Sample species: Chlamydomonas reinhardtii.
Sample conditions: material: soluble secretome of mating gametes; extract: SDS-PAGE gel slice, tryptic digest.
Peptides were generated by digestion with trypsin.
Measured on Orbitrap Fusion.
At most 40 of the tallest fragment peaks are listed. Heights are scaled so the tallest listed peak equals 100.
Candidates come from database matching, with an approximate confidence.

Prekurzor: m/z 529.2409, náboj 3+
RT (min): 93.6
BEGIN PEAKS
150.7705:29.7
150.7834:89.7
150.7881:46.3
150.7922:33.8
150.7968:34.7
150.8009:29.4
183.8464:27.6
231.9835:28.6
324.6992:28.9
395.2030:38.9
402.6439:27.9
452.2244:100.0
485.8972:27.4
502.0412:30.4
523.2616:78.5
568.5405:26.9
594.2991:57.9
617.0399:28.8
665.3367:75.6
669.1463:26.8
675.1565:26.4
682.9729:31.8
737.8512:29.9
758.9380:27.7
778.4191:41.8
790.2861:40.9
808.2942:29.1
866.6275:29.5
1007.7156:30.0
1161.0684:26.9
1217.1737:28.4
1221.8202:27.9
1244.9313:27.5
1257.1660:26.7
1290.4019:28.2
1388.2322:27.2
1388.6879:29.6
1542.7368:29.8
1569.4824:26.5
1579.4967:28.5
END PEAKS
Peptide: SDNAM(ox)MAALAAAGYGR
Confidence: 0.45
Next best: SDNAMM(ox)AALAAAGYGR (prob. 0.45)
These differ only in where the modification sits.
Source protein: 5-methyltetrahydropteroyltriglutamate--homocysteine S-methyltransferase (CHLRE_03g180750v5, A8JH37)
Taxon: Chlamydomonas reinhardtii
Measured neutral mass: 1584.701 Da
Assignments (top candidate):
y3	395.2030
y4	452.2244
y5	523.2616
y6	594.2991
y7	665.3367
y8	778.4191
b8-H2O	790.2861
b8	808.2942